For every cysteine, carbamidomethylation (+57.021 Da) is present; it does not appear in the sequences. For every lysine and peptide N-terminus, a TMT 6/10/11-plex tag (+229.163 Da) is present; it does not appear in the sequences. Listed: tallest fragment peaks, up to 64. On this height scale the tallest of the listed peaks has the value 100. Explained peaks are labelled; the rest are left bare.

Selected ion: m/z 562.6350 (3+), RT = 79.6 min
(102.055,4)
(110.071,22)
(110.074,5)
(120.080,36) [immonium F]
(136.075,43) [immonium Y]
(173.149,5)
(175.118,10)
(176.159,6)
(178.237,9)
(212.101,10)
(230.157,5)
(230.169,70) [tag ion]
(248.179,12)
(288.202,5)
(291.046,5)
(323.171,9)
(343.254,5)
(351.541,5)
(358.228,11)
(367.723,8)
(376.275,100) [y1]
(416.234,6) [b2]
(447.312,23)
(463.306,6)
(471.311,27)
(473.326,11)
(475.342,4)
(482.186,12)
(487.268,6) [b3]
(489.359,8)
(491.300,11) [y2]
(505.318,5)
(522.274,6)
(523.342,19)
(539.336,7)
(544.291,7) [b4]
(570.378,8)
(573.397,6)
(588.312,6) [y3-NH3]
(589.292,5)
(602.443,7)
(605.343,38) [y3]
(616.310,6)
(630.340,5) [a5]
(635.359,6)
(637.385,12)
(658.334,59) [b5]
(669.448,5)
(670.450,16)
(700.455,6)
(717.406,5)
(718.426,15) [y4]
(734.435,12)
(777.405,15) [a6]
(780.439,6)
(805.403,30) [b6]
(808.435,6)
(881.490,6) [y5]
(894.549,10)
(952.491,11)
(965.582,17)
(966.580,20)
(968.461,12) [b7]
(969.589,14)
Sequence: N[Deamidated]AAGNFYINDK 98%
Calculated mass: 1684.8826 Da; Precursor mass error: +0.3 ppm; Matched intensity: 51%; Bond coverage: 9 of 10; Source protein: Multifunctional fusion protein (ALDH4A1, A0ABI7YPM2); Neutral mass: 1684.883 Da; Order not shown by the fragments: N1-A2

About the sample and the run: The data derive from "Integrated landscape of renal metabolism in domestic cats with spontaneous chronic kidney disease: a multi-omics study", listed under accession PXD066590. Organism(s): Felis catus. The sample: material: kidney cortex. Digest: trypsin. MS/MS acquired on Orbitrap Fusion Lumos.